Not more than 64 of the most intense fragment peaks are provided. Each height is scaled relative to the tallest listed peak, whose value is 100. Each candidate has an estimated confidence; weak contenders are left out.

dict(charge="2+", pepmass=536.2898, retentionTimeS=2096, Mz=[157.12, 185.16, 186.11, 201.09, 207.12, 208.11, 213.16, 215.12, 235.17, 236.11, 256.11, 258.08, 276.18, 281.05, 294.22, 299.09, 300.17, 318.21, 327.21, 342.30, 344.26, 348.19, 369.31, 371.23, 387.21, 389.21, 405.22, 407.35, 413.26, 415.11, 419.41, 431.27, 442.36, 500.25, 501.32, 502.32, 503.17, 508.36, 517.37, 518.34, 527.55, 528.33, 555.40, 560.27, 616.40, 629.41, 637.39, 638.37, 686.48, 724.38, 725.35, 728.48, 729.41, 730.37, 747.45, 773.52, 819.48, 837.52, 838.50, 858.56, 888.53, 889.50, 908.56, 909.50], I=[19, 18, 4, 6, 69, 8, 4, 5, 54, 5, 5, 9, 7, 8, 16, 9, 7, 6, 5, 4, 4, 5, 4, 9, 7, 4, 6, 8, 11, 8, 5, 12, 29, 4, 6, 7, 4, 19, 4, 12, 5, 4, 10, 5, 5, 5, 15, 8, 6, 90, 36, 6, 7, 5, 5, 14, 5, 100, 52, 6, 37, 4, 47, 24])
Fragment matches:
207.12: a(2)
235.17: b(2)
276.18: y(2)-H2O
294.22: y(2)
348.19: b(3)
407.35: y(3)
508.36: y(4)
637.39: y(5)
638.37: y(5) M+1
724.38: y(6)
725.35: y(6) M+1
819.48: y(7)-H2O
837.52: y(7)
838.50: y(7) M+1
908.56: y(8)
909.50: y(8) M+1
Candidates, best first:
  YAISETLFK | high, 99%
Formula: C51H78N10O15 | Monoisotopic mass: 1070.5648 Da | Matched intensity: 59% | Observed mass: 1070.565 Da | Order not fixed by the main ion series: F8-K9

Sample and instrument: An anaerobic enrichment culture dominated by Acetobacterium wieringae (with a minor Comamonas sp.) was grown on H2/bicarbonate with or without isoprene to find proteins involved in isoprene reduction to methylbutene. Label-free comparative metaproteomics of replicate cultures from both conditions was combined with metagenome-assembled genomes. Sample details: organism: enrichment culture (Acetobacterium wieringae and Comamonas sp.); material: cells; medium: H2/bicarbonate minimal medium; treatment: no isoprene; time: 10 days. Digested with trypsin. The instrument was Orbitrap Fusion Lumos, and the fragmentation method was HCD. The fragment scans are low resolution (about ±0.5 m/z).